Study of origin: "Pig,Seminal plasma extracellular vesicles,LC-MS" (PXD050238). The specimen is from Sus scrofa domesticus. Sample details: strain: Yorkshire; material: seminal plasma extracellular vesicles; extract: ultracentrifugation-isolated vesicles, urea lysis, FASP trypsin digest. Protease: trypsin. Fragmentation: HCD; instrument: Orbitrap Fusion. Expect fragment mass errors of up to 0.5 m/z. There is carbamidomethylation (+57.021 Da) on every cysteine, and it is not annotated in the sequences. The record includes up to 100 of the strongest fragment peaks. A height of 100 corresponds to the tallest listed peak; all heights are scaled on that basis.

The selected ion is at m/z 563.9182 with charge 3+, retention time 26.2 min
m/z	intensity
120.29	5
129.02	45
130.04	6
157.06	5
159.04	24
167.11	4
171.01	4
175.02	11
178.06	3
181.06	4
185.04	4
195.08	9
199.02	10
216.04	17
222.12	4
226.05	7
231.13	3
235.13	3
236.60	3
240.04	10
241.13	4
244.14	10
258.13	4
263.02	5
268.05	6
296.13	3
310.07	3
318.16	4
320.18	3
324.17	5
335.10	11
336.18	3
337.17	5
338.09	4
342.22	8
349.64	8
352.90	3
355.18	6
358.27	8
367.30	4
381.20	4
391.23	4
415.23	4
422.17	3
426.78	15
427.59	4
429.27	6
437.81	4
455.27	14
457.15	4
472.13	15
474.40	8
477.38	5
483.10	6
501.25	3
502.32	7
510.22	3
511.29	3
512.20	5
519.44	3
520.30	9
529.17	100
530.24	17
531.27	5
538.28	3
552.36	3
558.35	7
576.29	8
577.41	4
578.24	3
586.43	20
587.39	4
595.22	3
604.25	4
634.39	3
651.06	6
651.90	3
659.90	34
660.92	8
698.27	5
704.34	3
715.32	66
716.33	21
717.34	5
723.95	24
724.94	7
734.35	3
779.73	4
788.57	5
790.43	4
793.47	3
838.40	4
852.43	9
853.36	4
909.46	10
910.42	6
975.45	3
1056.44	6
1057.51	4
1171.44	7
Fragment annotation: 175.02 (y1 +R) | 335.10 (y2 +C) | 472.13 (y3 +H) | 529.17 (y4 +G) | 715.32 (y5 +W) | 852.43 (y6 +H) | 426.78 (y6^2+) | 909.46 (y7 +G) | 455.27 (y7^2+) | 1056.44 (y8 +F) | 1171.44 (y9 +D) | 586.43 (y9^2+) | 659.90 (y10^2+ +F) | 723.95 (y11^2+ +K) | 244.14 (b2 +NE) | 634.39 (b5 +KFD) | 838.40 (b7 +FG) | 975.45 (b8 +H) | 501.25 (b4-18) | 216.04 (a2) | 159.04 (Imm-W) | 530.24 (y4 13C) | 716.33 (y5 13C) | 853.36 (y6 13C) | 910.42 (y7 13C) | 1057.51 (y8 13C)
Rank 1: NEKFDFGHWGHCR - 0.99
Molecular formula: C75H100N24O20S
Theoretical neutral mass: 1688.7266 Da
Mass error: +3.6 ppm
Bonds covered: 11 of 12
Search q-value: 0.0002
Precursor neutral mass: 1688.733 Da
Stretches of unproven order: N1-E2